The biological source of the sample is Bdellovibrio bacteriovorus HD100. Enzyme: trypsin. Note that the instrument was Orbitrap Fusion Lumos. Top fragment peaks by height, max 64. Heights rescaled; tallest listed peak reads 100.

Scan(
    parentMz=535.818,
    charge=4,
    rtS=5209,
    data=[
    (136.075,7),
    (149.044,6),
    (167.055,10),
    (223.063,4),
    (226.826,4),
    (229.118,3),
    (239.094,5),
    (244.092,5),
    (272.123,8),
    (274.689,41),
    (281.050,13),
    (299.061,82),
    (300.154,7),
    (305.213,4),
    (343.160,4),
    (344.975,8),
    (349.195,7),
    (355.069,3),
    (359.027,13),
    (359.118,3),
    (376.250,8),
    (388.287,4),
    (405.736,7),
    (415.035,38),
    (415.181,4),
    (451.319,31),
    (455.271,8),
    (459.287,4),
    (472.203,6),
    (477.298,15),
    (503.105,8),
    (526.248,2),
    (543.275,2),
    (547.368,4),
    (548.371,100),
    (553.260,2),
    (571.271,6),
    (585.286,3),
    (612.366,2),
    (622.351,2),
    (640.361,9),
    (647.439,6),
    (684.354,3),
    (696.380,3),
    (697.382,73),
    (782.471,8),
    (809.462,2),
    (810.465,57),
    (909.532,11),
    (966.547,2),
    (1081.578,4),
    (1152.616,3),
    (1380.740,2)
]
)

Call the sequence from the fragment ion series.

The precursor m/z of 535.818 at charge 4+ translates to a neutral mass of 2139.243 Da.

y ladder as read from the C-terminus, with water plus a proton (19.018) as the base:
y1 451.319: +432.301 = K(+304.21)
y2 548.371: +97.052 = P
y3 647.439: +99.068 = V
MH+ exceeds the last y ion by 1492.81, corresponding to an open gap

b series | from N-terminus | start H+ (1.007):
b1 376.250: +375.243 = A with the terminal +304.21
b2 477.298: +101.048 = T
b3 640.361: +163.063 = Y
b4 697.382: +57.021 = G
b5 810.465: +113.083 = L/I
b6 909.532: +99.067 = V
b7 966.547: +57.015 = G
b8 1081.578: +115.031 = D
b9 1152.616: +71.038 = A
b11 1380.740: +228.124 = possibly D + L/I, or E + V (order not shown)

Across the two ladders, b 1380.740 to the complement of y 647.439: 113.08 = L/I

So far the sequence reads [+304.2071]-ATYGLVGDA[228.124 Da]LVPK[+304.2071], with masses in place of the unread parts. L = Leu or Ile.

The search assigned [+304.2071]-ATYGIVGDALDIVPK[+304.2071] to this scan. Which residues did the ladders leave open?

228.124: LD, 228.111 by calculation
The whole peptide comes to 2139.244 Da, against 2139.243 measured.

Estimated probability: 0.99
Peak assignments:
451.319,y1
548.371,y2
274.689,y2++
647.439,y3
376.250,b1
477.298,b2
640.361,b3
697.382,b4
810.465,b5
909.532,b6
966.547,b7
1081.578,b8
1152.616,b9
1380.740,b11
459.287,b2-H2O
622.351,b3-H2O
612.366,a3
782.471,a5
229.118,internal-LD
244.092,internal-GDA
272.123,internal-VGD
300.154,internal-DAL
343.160,internal-VGDA
415.181,internal-DALD
136.075,imm(Y)
305.213,intact tag